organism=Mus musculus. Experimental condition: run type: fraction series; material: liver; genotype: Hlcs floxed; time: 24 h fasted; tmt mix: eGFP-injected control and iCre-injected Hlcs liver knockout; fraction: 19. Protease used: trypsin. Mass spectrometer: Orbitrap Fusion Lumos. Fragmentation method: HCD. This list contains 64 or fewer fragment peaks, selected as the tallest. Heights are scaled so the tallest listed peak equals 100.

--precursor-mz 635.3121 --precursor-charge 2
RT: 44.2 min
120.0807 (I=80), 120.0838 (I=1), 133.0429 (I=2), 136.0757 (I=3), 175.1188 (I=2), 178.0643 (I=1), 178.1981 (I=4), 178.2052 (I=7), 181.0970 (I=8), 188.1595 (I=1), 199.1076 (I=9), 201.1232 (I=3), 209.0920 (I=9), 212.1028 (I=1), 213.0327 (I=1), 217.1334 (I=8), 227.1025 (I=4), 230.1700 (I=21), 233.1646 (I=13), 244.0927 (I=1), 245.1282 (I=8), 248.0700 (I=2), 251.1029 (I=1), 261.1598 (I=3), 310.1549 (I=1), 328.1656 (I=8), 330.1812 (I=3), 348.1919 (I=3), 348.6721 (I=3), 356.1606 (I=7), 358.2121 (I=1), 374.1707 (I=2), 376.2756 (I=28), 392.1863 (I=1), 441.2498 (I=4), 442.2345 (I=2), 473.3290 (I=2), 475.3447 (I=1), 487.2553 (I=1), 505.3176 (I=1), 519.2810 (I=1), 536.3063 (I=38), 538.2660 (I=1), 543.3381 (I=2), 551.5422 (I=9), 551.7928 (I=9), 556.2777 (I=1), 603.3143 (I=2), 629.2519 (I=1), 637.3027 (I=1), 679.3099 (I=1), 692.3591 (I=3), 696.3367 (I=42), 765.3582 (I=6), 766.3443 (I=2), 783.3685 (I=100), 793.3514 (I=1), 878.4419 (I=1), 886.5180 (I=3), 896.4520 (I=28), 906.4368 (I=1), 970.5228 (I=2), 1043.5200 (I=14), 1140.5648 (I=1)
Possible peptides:
#1 EPFLSC[+57.0215]C[+57.0215]K[+229.1629] - confident
Chemical formula: C52[13C]4H89N12[15N]O16S2
Calculated mass: 1268.6096 Da
Cleavages seen: 7 of 7
Measured neutral mass: 1268.610 Da
Residues the ladder does not order: none
Peak assignments: 376.28 is y1; 536.31 is y2; 696.34 is y3; 783.37 is y4; 392.19 is y4^2+; 896.45 is y5; 1043.52 is y6; 1140.56 is y7; 227.10 is b2; 374.17 is b3; 487.26 is b4; 519.28 is y2-NH3; 679.31 is y3-NH3; 765.36 is y4-H2O; 766.34 is y4-NH3; 878.44 is y5-H2O; 209.09 is b2-H2O; 356.16 is b3-H2O; 556.28 is b5-H2O; 199.11 is a2; 201.12 is internal-LS; 217.13 is internal-PF-CO; 233.16 is internal-FL-CO; 245.13 is internal-PF; 248.07 is internal-SC[+57.0215]; 261.16 is internal-FL; 330.18 is internal-FLS-H2O; 348.19 is internal-FLS; 358.21 is internal-PFL; 120.08 is imm(F); 133.04 is imm(C(cam)); 230.17 is intact tag